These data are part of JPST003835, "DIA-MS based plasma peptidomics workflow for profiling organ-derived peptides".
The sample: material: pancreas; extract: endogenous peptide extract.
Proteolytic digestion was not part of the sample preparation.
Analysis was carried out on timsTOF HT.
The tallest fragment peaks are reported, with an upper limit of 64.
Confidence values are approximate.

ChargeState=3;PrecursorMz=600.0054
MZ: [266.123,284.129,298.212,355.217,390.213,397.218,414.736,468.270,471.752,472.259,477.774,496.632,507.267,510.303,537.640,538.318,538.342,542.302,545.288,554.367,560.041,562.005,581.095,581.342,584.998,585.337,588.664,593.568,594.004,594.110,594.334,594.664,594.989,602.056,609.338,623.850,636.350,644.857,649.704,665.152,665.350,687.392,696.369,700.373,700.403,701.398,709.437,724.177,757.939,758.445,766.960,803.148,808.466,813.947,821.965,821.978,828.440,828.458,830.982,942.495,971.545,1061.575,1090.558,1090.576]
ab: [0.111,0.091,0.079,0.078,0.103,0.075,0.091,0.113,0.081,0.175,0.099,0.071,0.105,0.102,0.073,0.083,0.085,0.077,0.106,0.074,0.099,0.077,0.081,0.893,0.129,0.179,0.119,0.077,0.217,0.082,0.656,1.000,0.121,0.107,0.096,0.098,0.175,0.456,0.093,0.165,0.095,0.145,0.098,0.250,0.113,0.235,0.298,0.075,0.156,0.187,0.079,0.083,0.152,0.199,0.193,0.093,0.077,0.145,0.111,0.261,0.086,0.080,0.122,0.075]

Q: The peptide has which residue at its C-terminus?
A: Histidine, written H.

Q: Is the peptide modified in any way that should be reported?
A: Negative.

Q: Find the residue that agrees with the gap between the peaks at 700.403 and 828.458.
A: The difference is 128.055, which corresponds to glutamine (Q), residue mass 128.059.

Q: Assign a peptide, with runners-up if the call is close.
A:
#1 TSIRELQNFKALLQH (prob. 99%)

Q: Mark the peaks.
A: [(266.12, "y2-18"), (298.21, "internal ALL"), (355.22, "y6(2+)"), (390.21, "internal NFK"), (397.22, "y3"), (414.74, "b7(2+)"), (471.75, "b8(2+)"), (510.30, "y4"), (545.29, "b9(2+)"), (581.34, "y5"), (594.00, "prec-18(3+)"), (594.33, "prec-17(3+)"), (594.66, "prec-17(3+) isotope"), (609.34, "b10(2+)"), (636.35, "b11-17(2+)"), (644.86, "b11(2+)"), (700.40, "b6"), (701.40, "b12(2+)"), (709.44, "y6"), (757.94, "b13(2+)"), (758.45, "b13(2+) isotope"), (821.97, "b14(2+)"), (828.46, "b7"), (942.50, "b8")]